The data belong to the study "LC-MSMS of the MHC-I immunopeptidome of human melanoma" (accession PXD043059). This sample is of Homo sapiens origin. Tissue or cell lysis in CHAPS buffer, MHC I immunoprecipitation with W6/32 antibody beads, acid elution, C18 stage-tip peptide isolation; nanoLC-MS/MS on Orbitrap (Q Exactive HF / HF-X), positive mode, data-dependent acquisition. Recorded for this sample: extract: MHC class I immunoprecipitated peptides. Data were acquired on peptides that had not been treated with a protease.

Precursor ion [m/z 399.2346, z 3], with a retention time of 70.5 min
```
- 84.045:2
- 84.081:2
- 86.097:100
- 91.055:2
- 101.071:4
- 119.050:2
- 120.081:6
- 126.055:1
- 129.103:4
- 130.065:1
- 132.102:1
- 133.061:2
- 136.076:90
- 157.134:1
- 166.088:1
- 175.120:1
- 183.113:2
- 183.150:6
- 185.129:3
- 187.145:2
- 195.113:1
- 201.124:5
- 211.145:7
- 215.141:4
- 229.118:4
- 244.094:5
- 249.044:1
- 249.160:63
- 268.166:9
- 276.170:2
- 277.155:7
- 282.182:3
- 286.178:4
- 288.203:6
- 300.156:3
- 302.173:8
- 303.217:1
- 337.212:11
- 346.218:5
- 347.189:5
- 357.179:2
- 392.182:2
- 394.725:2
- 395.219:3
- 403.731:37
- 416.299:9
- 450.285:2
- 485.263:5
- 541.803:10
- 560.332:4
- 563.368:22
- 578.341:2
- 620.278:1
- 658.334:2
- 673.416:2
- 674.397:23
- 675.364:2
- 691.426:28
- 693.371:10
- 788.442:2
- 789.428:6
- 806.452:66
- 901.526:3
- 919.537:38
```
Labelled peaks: y1 132.102; y2 288.203; y3 416.299; y4 563.368; y5 691.426; y5²⁺ 346.218; y6 806.452; y6²⁺ 403.731; y7 919.537; y8²⁺ 541.803; b2 277.155; y5-NH3 674.397; y6-H2O 788.442; y6-NH3 789.428; y6-H2O²⁺ 394.725; y6-NH3²⁺ 395.219; y7-H2O 901.526; a2 249.160; internal ID-CO 201.124; internal ID 229.118; internal DQ 244.094; internal FK 276.170; internal IDQ 357.179; internal YID 392.182; internal QFKR 560.332; immonium Q-NH3 84.045; immonium K-NH3 84.081; immonium L/I 86.097; immonium Q 101.071; immonium F 120.081; immonium Y 136.076
First choice: LYIDQFKRL (confidence 99%)
Modifications: none
Chemical formula: C57H90N14O14
Precursor mass error: +4.9 ppm
Explained intensity: 83%
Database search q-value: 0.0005
From protein: KAT8 regulatory NSL complex subunit 2 (KANSL2, Q9H9L4)
Taxon: Homo sapiens
Stretches of unproven order: none